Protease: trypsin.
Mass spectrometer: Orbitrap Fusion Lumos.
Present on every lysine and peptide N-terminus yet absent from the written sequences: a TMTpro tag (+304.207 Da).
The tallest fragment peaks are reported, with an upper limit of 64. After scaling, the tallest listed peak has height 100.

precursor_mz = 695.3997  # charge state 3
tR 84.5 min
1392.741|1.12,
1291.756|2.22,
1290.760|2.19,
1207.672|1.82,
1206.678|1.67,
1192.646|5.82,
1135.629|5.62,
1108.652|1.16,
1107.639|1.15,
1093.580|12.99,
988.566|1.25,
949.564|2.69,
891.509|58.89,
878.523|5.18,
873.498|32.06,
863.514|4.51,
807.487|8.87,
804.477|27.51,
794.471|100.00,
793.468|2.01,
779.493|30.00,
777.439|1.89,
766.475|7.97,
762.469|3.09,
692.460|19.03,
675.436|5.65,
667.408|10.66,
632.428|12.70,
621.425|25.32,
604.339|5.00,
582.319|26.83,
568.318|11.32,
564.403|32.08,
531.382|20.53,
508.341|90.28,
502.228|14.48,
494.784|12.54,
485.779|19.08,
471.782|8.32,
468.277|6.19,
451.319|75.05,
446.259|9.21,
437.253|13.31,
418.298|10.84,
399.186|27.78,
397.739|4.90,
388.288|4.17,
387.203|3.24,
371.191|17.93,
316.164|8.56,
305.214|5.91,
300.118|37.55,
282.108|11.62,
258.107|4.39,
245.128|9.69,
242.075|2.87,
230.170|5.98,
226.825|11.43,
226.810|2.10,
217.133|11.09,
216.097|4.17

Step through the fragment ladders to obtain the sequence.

The precursor at m/z 695.3997, charge 3+, has a neutral mass of 2083.177 Da.

y series, reading in from the C-terminus, initial value water plus a proton (19.018):
y1 451.319: +432.301 = K(+304.21)
y2 508.341: +57.022 = G
y3 621.425: +113.084 = L/I
y4 692.460: +71.035 = A
y5 807.487: +115.027 = perhaps D
y6 878.523: +71.036 = A
y7 949.564: +71.041 = A
Intact peptide (MH+) less the final y ion: 1134.62 = a gap, left open

From the N-terminus, the b series, with one proton (1.007) as its origin:
b1 418.298: +417.291 = L/I with the terminal +304.21
b2 531.382: +113.084 = L/I
b3 632.428: +101.046 = T
b5 804.477: +172.049 = possibly D + G (order not shown)
b6 891.509: +87.032 = S
b7 988.566: +97.057 = P
b8 1135.629: +147.063 = F
b9 1206.678: +71.049 = A
b(n) 1392.741: +186.063 = possibly W, or A + D, or E + G (order not shown)

These singly charged ions give only part of the sequence: LLT<172.049>SPFAA<115.027>ALGK. Read L as L or I.

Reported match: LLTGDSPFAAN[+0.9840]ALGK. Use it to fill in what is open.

GD weighs 172.048, for the gap of 172.049.
N[+0.9840] weighs 115.027, for the gap of 115.027.
Peptide mass: 2083.181 Da (calculated).

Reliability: secure
Peaks accounted for:
ion	m/z
y2	508.341
y1	451.319
b6	891.509
internal-DSP	300.118
b6-H2O	873.498
b5	804.477
y3	621.425
b2	531.382
y4	692.460
internal-AN[+0.9840]AL	371.191
internal-PFAAN[+0.9840]	502.228
b3	632.428
internal-DSP-H2O	282.108
internal-PF-CO	217.133
b1	418.298
internal-PF	245.128
y5	807.487
internal-PFA	316.164
intact tag	305.214
y4-NH3	675.436
b8	1135.629
y6	878.523
a6	863.514
internal-AAN[+0.9840]	258.107
internal-PFAA	387.203
y7	949.564
b9 isotope	1207.672
b9	1206.678
b7	988.566
a8	1107.639
b11	1392.741